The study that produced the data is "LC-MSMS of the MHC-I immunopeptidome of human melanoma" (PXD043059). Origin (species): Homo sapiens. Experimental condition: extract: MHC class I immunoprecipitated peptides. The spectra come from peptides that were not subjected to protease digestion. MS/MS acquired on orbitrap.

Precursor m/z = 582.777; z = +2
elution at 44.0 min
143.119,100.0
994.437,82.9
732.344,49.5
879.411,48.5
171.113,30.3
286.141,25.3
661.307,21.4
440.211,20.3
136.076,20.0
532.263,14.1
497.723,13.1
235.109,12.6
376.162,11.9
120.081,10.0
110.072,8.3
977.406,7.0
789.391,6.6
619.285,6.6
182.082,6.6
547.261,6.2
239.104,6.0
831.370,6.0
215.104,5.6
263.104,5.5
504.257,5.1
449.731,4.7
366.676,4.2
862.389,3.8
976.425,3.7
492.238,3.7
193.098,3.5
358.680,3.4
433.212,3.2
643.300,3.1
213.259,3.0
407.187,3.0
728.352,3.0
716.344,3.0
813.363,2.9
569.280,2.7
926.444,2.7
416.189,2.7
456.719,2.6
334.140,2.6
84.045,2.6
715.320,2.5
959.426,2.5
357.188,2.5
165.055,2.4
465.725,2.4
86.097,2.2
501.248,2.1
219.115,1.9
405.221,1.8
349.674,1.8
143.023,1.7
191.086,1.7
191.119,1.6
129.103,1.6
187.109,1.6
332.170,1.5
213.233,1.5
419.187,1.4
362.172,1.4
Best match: AVDFAERHGY (very strong)
Molecular formula: C52H73N15O16
Theoretical neutral mass: 1163.5360 Da
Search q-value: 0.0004
Protein: Large ribosomal subunit protein uL2 (RPL8, P62917)
Protein positions: 31-40
Neutral mass: 1163.539 Da
Order not shown by the fragments: none
Interpreted peaks:
84.045 E-H2O immonium
110.072 H immonium
120.081 F immonium
136.076 Y immonium
143.119 a2
171.113 b2
182.082 y1
187.109 VD-CO internal
191.119 FA-CO internal
215.104 VD internal
219.115 FA internal
235.109 DF-CO internal
239.104 y2
263.104 DF internal
286.141 b3
334.140 DFA internal
357.188 AER internal
362.172 VDF internal
366.676 y6++
376.162 y3
433.212 b4
440.211 y7++
492.238 b9++
497.723 y8++
504.257 FAER internal
532.263 y4
547.261 y9++
643.300 y5-H2O
661.307 y5
715.320 y6-NH3
732.344 y6
789.391 b7
862.389 y7-NH3
879.411 y7
926.444 b8
976.425 y8-H2O
977.406 y8-NH3
994.437 y8